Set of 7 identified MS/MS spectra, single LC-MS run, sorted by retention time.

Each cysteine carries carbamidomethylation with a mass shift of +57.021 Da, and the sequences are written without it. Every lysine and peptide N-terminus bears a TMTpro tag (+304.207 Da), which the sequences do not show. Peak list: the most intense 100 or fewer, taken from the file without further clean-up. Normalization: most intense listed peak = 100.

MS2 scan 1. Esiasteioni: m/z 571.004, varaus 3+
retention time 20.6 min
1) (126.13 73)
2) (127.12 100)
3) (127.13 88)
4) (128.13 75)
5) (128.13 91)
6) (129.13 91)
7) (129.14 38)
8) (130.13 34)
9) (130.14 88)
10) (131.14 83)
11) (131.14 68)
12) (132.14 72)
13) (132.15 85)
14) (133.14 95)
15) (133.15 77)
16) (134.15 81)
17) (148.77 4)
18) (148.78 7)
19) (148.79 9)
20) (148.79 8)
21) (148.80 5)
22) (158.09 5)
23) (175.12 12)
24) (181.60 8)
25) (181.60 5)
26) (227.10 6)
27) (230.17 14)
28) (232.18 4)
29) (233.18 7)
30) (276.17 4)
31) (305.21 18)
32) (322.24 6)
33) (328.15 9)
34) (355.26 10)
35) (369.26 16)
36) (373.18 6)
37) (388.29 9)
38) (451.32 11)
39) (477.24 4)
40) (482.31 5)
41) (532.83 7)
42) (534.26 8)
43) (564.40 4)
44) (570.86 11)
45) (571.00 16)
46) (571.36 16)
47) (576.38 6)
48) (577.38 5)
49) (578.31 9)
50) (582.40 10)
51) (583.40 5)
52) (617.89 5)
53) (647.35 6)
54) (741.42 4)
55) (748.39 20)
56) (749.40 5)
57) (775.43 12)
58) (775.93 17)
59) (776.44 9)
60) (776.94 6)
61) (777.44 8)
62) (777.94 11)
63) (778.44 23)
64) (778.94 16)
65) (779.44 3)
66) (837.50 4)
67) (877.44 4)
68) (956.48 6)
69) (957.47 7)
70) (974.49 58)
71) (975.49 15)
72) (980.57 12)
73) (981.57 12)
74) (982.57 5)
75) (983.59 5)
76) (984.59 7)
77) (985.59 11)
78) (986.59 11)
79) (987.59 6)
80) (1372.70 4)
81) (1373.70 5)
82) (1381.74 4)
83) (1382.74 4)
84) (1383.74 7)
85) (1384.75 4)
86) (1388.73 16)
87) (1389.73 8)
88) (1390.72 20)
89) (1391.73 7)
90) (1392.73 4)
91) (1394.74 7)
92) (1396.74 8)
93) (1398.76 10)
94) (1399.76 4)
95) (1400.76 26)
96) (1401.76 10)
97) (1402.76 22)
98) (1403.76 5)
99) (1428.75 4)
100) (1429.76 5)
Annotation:
| m/z | ion |
|---|---|
| 175.12 | y1+ |
| 276.17 | y2+ |
| 477.24 | y4+ |
| 534.26 | y5+ |
| 647.35 | y6+ |
| 748.39 | y7+ |
| 877.44 | y8+ |
| 974.49 | y9+ |
| 369.26 | b1++ |
| 482.31 | b3++ |
| 532.83 | b4++ |
| 617.89 | b6++ |
| 158.09 | y1-NH3+ |
| 373.18 | y3-NH3+ |
| 956.48 | y9-H2O+ |
| 957.47 | y9-NH3+ |
| 571.00 | precursor+++ |
| 328.15 | internal-PET |
| 305.21 | whole tag |
| 126.13 | reporter |
| 127.12 | reporter |
| 127.13 | reporter |
| 128.13 | reporter |
| 128.13 | reporter |
| 129.13 | reporter |
| 129.14 | reporter |
| 130.13 | reporter |
| 130.14 | reporter |
| 131.14 | reporter |
| 131.14 | reporter |
| 132.14 | reporter |
| 132.15 | reporter |
| 133.14 | reporter |
| 133.15 | reporter |
| 134.15 | reporter |
| 749.40 | y7+ isotope |
| 975.49 | y9+ isotope |
Interpretation: KPETLGSNTR
Est. probability: 0.99
Explained intensity: 73% | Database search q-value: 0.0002 | Protein match: UDP-glucuronosyltransferase (Ugt2b34, Q8K154) | Residues: 346-355 | Species: Mus musculus | Measured neutral mass: 1709.990 Da

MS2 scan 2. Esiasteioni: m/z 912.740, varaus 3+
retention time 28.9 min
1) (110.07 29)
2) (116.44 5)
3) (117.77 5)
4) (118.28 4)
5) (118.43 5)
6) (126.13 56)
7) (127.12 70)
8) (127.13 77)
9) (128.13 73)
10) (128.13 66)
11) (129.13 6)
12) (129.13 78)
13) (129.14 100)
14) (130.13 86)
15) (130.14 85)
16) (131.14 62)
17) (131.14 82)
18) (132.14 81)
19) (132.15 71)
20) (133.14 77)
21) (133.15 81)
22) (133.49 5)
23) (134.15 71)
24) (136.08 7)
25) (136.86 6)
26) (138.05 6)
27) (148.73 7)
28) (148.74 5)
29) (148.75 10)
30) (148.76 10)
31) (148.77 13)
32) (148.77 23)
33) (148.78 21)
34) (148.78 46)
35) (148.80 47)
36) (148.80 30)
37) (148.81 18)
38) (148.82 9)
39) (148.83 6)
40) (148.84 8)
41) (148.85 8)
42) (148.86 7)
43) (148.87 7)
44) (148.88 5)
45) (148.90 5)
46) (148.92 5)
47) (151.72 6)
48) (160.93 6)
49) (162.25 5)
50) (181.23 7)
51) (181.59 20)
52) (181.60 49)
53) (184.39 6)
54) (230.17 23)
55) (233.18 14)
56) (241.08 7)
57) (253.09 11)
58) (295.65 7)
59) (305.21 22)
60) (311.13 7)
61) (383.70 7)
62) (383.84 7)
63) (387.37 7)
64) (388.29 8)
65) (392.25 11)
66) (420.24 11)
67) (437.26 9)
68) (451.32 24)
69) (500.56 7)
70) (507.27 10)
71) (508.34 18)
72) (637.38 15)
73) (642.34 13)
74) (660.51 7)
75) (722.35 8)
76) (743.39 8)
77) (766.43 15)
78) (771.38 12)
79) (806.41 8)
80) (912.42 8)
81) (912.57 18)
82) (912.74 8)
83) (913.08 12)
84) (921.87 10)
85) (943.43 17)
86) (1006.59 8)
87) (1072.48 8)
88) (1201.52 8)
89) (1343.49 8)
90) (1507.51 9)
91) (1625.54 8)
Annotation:
| m/z | ion |
|---|---|
| 451.32 | y1+ |
| 508.34 | y2+ |
| 637.38 | y3+ |
| 766.43 | y4+ |
| 392.25 | b1+ |
| 642.34 | b3+ |
| 771.38 | b4+ |
| 943.43 | b6+ |
| 1072.48 | b7+ |
| 1201.52 | b8+ |
| 921.87 | b13++ |
| 507.27 | y6-H2O++ |
| 743.39 | a4+ |
| 912.74 | precursor+++ |
| 110.07 | immonium H |
| 136.08 | immonium Y |
| 305.21 | whole tag |
| 126.13 | reporter |
| 127.12 | reporter |
| 127.13 | reporter |
| 128.13 | reporter |
| 128.13 | reporter |
| 129.13 | reporter |
| 129.13 | reporter |
| 129.14 | reporter |
| 130.13 | reporter |
| 130.14 | reporter |
| 131.14 | reporter |
| 131.14 | reporter |
| 132.14 | reporter |
| 132.15 | reporter |
| 133.14 | reporter |
| 133.15 | reporter |
| 134.15 | reporter |
| 913.08 | precursor+++ isotope |
Interpretation: SSYEGDEEEEMDHQEEGK
Est. probability: 0.99
Explained intensity: 70% | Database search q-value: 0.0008 | Protein match: Ubiquitin carboxyl-terminal hydrolase 4 (Usp4, P35123) | Residues: 654-671 | Species: Mus musculus | Measured neutral mass: 2735.198 Da

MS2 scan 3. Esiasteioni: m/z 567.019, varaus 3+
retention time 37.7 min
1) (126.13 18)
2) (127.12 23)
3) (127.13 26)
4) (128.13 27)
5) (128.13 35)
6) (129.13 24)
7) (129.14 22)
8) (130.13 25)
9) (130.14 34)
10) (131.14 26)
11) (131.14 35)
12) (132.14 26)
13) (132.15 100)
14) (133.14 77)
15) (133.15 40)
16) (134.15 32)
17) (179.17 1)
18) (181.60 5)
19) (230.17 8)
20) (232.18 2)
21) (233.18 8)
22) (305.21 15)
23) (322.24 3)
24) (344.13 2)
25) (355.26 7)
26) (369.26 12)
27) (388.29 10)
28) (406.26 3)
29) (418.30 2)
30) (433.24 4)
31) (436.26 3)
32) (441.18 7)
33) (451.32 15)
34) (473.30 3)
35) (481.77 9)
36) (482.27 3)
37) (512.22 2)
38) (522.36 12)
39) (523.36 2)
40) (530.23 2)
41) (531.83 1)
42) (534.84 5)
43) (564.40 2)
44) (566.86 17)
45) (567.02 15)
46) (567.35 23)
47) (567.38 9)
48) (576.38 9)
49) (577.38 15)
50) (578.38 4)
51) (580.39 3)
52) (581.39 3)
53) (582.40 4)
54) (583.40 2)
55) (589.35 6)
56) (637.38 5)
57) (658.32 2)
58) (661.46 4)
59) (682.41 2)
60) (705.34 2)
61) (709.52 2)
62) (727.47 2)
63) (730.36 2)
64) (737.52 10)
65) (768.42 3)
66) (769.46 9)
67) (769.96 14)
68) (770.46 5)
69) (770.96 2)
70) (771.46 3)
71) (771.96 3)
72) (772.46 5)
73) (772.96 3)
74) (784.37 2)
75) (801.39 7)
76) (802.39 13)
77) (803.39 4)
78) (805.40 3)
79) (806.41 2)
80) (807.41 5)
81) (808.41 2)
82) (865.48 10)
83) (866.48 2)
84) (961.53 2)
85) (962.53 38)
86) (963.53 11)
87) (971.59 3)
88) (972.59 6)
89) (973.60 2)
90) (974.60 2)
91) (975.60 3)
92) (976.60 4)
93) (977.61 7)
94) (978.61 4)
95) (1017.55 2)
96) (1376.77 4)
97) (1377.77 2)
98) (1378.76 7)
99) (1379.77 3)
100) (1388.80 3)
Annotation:
| m/z | ion |
|---|---|
| 451.32 | y1+ |
| 522.36 | y2+ |
| 637.38 | y3+ |
| 768.42 | y4+ |
| 865.48 | y5+ |
| 433.24 | y5++ |
| 962.53 | y6+ |
| 481.77 | y6++ |
| 737.52 | b1+ |
| 369.26 | b1++ |
| 531.83 | b4++ |
| 589.35 | b5++ |
| 709.52 | a1+ |
| 567.02 | precursor+++ |
| 344.13 | internal-PMD |
| 441.18 | internal-PPMD |
| 512.22 | internal-PPMDA |
| 305.21 | whole tag |
| 126.13 | reporter |
| 127.12 | reporter |
| 127.13 | reporter |
| 128.13 | reporter |
| 128.13 | reporter |
| 129.13 | reporter |
| 129.14 | reporter |
| 130.13 | reporter |
| 130.14 | reporter |
| 131.14 | reporter |
| 131.14 | reporter |
| 132.14 | reporter |
| 132.15 | reporter |
| 133.14 | reporter |
| 133.15 | reporter |
| 134.15 | reporter |
| 482.27 | y6++ isotope |
| 523.36 | y2+ isotope |
| 567.35 | precursor+++ isotope |
| 866.48 | y5+ isotope |
| 963.53 | y6+ isotope |
Interpretation: KPPMDAK
Est. probability: 0.99
Explained intensity: 74% | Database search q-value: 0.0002 | Measured neutral mass: 1698.035 Da

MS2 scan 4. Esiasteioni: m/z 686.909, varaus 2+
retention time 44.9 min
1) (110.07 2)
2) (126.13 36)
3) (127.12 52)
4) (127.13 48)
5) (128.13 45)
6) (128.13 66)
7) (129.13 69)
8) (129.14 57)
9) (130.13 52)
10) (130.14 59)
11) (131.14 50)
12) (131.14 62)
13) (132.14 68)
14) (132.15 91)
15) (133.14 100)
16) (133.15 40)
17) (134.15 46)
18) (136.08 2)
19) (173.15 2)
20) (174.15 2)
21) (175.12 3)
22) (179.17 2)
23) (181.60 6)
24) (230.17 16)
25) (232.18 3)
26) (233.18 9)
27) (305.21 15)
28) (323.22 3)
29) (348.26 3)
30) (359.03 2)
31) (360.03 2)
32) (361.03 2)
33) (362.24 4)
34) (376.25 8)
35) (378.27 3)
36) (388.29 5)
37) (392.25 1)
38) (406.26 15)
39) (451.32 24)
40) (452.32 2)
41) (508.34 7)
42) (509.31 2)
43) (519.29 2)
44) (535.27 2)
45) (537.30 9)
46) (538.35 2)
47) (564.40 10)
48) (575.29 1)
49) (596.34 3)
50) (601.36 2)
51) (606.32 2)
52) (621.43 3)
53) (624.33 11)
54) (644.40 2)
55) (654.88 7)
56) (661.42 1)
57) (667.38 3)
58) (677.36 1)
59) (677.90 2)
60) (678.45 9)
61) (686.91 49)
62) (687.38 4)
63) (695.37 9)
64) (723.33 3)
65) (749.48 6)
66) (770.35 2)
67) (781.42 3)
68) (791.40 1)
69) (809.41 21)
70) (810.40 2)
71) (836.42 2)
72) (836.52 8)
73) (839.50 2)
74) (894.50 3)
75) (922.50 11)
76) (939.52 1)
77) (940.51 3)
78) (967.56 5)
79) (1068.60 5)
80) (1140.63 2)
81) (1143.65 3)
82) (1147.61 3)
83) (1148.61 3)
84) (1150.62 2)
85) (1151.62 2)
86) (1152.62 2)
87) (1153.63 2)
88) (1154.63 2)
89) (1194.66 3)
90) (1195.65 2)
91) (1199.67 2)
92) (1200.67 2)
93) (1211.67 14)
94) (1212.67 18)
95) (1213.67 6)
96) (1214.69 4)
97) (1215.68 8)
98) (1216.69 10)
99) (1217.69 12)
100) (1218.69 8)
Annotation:
| m/z | ion |
|---|---|
| 451.32 | y1+ |
| 564.40 | y2+ |
| 678.45 | y3+ |
| 749.48 | y4+ |
| 836.52 | y5+ |
| 967.56 | y6+ |
| 406.26 | b1+ |
| 537.30 | b2+ |
| 624.33 | b3+ |
| 695.37 | b4+ |
| 809.41 | b5+ |
| 922.50 | b6+ |
| 661.42 | y3-NH3+ |
| 519.29 | b2-H2O+ |
| 606.32 | b3-H2O+ |
| 677.36 | b4-H2O+ |
| 791.40 | b5-H2O+ |
| 378.27 | a1+ |
| 509.31 | a2+ |
| 596.34 | a3+ |
| 667.38 | a4+ |
| 781.42 | a5+ |
| 894.50 | a6+ |
| 677.90 | precursor-H2O++ |
| 686.91 | precursor++ |
| 305.21 | whole tag |
| 126.13 | reporter |
| 127.12 | reporter |
| 127.13 | reporter |
| 128.13 | reporter |
| 128.13 | reporter |
| 129.13 | reporter |
| 129.14 | reporter |
| 130.13 | reporter |
| 130.14 | reporter |
| 131.14 | reporter |
| 131.14 | reporter |
| 132.14 | reporter |
| 132.15 | reporter |
| 133.14 | reporter |
| 133.15 | reporter |
| 134.15 | reporter |
| 452.32 | y1+ isotope |
Interpretation: TMSANLK
Est. probability: 0.99
Explained intensity: 83% | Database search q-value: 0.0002 | Protein match: Solute carrier family 35 (UDP-N-acetylglucosamine (UDP-GlcNAc) transporter), member 3 (Slc35a3, E9Q3V2) | Residues: 140-146 | Species: Mus musculus | Measured neutral mass: 1371.803 Da

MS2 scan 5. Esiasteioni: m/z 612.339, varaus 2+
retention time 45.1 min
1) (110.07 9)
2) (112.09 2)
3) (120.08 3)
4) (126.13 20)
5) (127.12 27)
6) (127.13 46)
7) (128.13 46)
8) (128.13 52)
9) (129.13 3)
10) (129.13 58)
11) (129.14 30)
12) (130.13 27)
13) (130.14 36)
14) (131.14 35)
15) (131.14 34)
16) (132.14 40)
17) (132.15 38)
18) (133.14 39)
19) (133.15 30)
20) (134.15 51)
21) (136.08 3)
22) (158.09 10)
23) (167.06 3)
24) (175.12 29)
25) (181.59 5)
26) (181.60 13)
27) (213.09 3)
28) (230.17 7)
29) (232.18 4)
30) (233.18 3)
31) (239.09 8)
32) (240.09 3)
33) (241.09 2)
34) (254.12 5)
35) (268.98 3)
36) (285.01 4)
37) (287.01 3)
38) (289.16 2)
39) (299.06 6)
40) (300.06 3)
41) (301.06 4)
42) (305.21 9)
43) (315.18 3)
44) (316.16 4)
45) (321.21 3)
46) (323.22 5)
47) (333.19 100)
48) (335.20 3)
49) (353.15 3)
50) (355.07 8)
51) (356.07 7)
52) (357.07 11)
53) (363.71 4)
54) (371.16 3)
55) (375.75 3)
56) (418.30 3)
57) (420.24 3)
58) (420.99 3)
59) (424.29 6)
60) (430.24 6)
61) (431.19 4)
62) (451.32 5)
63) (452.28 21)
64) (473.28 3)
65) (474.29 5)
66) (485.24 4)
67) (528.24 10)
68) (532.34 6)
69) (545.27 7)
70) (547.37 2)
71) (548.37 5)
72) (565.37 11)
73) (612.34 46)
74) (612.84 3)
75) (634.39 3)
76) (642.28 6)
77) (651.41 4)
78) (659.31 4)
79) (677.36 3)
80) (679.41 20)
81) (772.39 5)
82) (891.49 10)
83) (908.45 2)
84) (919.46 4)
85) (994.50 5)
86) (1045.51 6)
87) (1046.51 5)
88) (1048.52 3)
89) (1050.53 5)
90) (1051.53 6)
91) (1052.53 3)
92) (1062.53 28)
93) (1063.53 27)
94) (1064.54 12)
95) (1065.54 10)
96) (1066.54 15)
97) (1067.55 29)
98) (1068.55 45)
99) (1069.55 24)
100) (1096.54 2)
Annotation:
| m/z | ion |
|---|---|
| 175.12 | y1+ |
| 333.19 | y3+ |
| 545.27 | y5+ |
| 659.31 | y6+ |
| 772.39 | y7+ |
| 452.28 | b1+ |
| 565.37 | b2+ |
| 679.41 | b3+ |
| 891.49 | b5+ |
| 158.09 | y1-NH3+ |
| 315.18 | y3-H2O+ |
| 316.16 | y3-NH3+ |
| 431.19 | y4-NH3+ |
| 528.24 | y5-NH3+ |
| 642.28 | y6-NH3+ |
| 424.29 | a1+ |
| 651.41 | a3+ |
| 612.34 | precursor++ |
| 371.16 | internal-PDGT |
| 112.09 | immonium R-NH3 |
| 120.08 | immonium F |
| 305.21 | whole tag |
| 126.13 | reporter |
| 127.12 | reporter |
| 127.13 | reporter |
| 128.13 | reporter |
| 128.13 | reporter |
| 129.13 | reporter |
| 129.13 | reporter |
| 129.14 | reporter |
| 130.13 | reporter |
| 130.14 | reporter |
| 131.14 | reporter |
| 131.14 | reporter |
| 132.14 | reporter |
| 132.15 | reporter |
| 133.14 | reporter |
| 133.15 | reporter |
| 134.15 | reporter |
| 612.84 | precursor++ isotope |
Interpretation: FLNPDGTR
Est. probability: 0.98
Explained intensity: 69% | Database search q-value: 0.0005 | Protein match: 7-alpha-hydroxycholest-4-en-3-one 12-alpha-hydroxylase (Cyp8b1, O88962) | Residues: 407-414 | Species: Mus musculus | Measured neutral mass: 1222.663 Da

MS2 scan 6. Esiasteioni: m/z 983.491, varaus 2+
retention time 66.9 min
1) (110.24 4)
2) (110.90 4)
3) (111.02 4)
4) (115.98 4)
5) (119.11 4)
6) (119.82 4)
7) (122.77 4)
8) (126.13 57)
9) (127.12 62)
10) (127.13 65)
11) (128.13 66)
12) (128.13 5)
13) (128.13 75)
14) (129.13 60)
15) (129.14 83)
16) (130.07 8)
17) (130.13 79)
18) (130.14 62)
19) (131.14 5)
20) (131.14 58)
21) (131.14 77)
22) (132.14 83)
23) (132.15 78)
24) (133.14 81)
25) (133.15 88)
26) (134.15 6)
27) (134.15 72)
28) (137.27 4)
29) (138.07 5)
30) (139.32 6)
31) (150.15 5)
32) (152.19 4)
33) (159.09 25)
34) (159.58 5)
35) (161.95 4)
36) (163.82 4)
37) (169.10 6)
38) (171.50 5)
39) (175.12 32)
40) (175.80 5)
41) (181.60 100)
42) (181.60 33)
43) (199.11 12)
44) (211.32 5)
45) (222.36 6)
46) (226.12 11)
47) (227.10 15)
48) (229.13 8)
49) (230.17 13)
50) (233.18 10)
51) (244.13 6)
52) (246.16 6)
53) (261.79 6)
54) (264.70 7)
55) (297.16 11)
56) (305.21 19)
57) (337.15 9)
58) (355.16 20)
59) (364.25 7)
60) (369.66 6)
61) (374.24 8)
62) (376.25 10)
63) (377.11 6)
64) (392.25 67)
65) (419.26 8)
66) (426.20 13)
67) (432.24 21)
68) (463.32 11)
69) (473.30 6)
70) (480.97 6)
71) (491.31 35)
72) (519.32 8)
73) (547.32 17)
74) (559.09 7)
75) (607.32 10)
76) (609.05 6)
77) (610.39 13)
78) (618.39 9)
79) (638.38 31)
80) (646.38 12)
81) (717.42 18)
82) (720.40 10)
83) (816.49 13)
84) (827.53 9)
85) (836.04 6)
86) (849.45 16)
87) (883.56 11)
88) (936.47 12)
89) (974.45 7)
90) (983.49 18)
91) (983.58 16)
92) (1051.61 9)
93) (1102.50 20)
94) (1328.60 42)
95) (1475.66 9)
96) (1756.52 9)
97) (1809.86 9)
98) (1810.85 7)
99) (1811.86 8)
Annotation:
| m/z | ion |
|---|---|
| 175.12 | y1+ |
| 246.16 | y2+ |
| 432.24 | y3+ |
| 974.45 | y8+ |
| 1102.50 | y9+ |
| 1328.60 | y11+ |
| 1475.66 | y12+ |
| 392.25 | b1+ |
| 491.31 | b2+ |
| 638.38 | b3+ |
| 229.13 | y2-NH3+ |
| 473.30 | b2-H2O+ |
| 717.42 | b4-H2O+ |
| 364.25 | a1+ |
| 463.32 | a2+ |
| 610.39 | a3+ |
| 983.49 | precursor++ |
| 337.15 | internal-PEQ-H2O |
| 355.16 | internal-PEQ |
| 426.20 | internal-PEQA |
| 159.09 | immonium W |
| 305.21 | whole tag |
| 126.13 | reporter |
| 127.12 | reporter |
| 127.13 | reporter |
| 128.13 | reporter |
| 128.13 | reporter |
| 128.13 | reporter |
| 129.13 | reporter |
| 129.14 | reporter |
| 130.13 | reporter |
| 130.14 | reporter |
| 131.14 | reporter |
| 131.14 | reporter |
| 131.14 | reporter |
| 132.14 | reporter |
| 132.15 | reporter |
| 133.14 | reporter |
| 133.15 | reporter |
| 134.15 | reporter |
| 134.15 | reporter |
Interpretation: SVFPEQANNNEWAR
Est. probability: 0.99
Explained intensity: 74% | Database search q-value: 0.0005 | Protein match: 26S proteasome non-ATPase regulatory subunit 3 (Psmd3, P14685) | Residues: 270-283 | Species: Mus musculus | Measured neutral mass: 1964.967 Da

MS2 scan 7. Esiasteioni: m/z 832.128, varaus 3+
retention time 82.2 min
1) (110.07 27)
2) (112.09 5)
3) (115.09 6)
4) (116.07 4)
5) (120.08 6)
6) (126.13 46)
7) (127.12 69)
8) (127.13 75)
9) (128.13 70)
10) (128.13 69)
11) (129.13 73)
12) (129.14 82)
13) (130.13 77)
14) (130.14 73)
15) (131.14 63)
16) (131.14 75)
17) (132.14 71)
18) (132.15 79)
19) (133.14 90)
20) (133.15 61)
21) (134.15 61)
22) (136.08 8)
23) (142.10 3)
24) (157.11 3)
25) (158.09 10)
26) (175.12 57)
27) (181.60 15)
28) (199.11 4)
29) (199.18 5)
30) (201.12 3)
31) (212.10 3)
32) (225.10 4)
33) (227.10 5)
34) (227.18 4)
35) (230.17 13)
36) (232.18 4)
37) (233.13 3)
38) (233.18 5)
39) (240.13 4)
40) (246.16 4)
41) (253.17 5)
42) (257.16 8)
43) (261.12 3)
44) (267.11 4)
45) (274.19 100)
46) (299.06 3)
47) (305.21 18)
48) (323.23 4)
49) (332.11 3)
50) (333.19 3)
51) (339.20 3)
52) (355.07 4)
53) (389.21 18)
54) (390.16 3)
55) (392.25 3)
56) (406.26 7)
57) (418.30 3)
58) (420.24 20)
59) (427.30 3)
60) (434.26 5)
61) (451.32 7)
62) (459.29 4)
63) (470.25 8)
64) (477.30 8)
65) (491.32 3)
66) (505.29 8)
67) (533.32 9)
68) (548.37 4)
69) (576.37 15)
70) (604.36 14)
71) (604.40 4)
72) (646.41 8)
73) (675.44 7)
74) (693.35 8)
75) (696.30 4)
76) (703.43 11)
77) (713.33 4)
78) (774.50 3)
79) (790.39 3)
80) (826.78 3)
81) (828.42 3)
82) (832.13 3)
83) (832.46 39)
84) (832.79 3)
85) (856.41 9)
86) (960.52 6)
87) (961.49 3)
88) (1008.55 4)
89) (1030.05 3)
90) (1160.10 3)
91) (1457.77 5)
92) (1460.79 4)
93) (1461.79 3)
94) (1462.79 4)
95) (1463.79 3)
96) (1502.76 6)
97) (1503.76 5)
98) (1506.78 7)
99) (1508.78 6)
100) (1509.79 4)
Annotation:
| m/z | ion |
|---|---|
| 175.12 | y1+ |
| 246.16 | y2+ |
| 333.19 | y3+ |
| 470.25 | y4+ |
| 713.33 | y6+ |
| 790.39 | y13++ |
| 420.24 | b1+ |
| 533.32 | b2+ |
| 646.41 | b3+ |
| 157.11 | y1-H2O+ |
| 158.09 | y1-NH3+ |
| 696.30 | y6-NH3+ |
| 392.25 | a1+ |
| 832.13 | precursor+++ |
| 110.07 | immonium H |
| 112.09 | immonium R-NH3 |
| 305.21 | whole tag |
| 126.13 | reporter |
| 127.12 | reporter |
| 127.13 | reporter |
| 128.13 | reporter |
| 128.13 | reporter |
| 129.13 | reporter |
| 129.14 | reporter |
| 130.13 | reporter |
| 130.14 | reporter |
| 131.14 | reporter |
| 131.14 | reporter |
| 132.14 | reporter |
| 132.15 | reporter |
| 133.14 | reporter |
| 133.15 | reporter |
| 134.15 | reporter |
Interpretation: DILLRPELEELRNEHSAR
Est. probability: 0.99
Explained intensity: 73% | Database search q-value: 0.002 | Protein match: NADH-cytochrome b5 reductase 3 (Cyb5r3, Q9DCN2) | Residues: 215-232 | Species: Mus musculus | Measured neutral mass: 2493.362 Da

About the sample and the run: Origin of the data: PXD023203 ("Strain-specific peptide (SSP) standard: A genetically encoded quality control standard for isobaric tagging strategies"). In terms of species, the sample is from Mus musculus. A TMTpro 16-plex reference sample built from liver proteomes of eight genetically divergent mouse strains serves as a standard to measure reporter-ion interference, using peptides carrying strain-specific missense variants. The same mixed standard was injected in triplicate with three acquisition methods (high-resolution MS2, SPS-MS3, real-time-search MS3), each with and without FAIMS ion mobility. The sample: material: liver; mixed channels: liver from 8 mouse strains (129S1/SvImJ, A/J, C57BL/6J, CAST/EiJ, NOD/ShiLtJ, NZO/HlLtJ, PWK/PhJ, WSB/EiJ). The peptides come from proteins digested with trypsin. Mass spectrometer Orbitrap Eclipse, fragmentation HCD.